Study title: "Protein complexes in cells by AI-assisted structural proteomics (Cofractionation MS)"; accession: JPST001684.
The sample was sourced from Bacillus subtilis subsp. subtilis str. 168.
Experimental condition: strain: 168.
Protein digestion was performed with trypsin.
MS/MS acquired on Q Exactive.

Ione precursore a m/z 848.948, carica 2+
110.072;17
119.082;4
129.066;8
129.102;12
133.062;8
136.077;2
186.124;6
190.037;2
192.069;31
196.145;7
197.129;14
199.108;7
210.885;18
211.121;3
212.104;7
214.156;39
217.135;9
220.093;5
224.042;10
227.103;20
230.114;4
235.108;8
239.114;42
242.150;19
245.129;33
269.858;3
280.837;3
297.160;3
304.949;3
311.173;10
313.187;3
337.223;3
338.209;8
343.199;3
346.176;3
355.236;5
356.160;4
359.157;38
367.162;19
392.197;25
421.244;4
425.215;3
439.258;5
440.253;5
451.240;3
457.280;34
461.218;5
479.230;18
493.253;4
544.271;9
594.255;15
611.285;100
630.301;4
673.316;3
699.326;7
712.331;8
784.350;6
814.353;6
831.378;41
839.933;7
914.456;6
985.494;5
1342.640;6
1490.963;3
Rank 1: QILTQQALQEGKPEN
Match confidence: firm, 99%
Modified residues: none
Calculated mass: 1695.8792 Da
Explained intensity: 23%
Bond coverage: 8 of 14
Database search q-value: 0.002
Protein's organism: Bacillus subtilis
Neutral mass: 1695.881 Da
Termini: one end was not made by the enzyme
Peaks accounted for: 133.062 y1, 214.156 a2, 242.150 b2, 313.187 QAL internal, 337.223 b3-H2O, 338.209 b3-NH3, 343.199 LTQ internal, 355.236 b3, 359.157 y3, 439.258 b4-NH3, 493.253 y9(2+), 544.271 y5, 673.316 y6, 784.350 y7-NH3, 839.933 precursor-H2O(2+), 914.456 y8, 985.494 y9, 1342.640 y12